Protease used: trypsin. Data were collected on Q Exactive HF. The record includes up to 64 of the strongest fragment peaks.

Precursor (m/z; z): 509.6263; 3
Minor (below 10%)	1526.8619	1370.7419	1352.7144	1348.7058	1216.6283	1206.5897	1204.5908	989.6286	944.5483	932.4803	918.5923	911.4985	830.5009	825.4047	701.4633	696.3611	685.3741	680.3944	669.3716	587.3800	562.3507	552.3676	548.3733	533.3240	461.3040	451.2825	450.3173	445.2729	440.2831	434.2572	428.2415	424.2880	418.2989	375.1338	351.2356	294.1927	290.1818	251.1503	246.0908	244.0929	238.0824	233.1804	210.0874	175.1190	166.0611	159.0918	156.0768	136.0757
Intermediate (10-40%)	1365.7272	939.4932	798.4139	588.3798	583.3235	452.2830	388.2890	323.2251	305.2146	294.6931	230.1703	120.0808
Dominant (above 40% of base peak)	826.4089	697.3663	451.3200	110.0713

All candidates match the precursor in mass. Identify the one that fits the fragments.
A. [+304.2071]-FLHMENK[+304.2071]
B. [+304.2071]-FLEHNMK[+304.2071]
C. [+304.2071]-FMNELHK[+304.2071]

Answer: C

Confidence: very strong
Fragment ions:
451.32  y1+
588.38  y2+
294.69  y2++
701.46  y3+
351.24  y3++
830.50  y4+
944.55  y5+
452.28  b1+
583.32  b2+
697.37  b3+
826.41  b4+
939.49  b5+
424.29  a1+
669.37  a3+
798.41  a4+
911.50  a5+
1526.86  prec+
244.09  internal NE
246.09  internal MN
251.15  internal LH
375.13  internal MNE
110.07  immonium H
120.08  immonium F
305.21  intact tag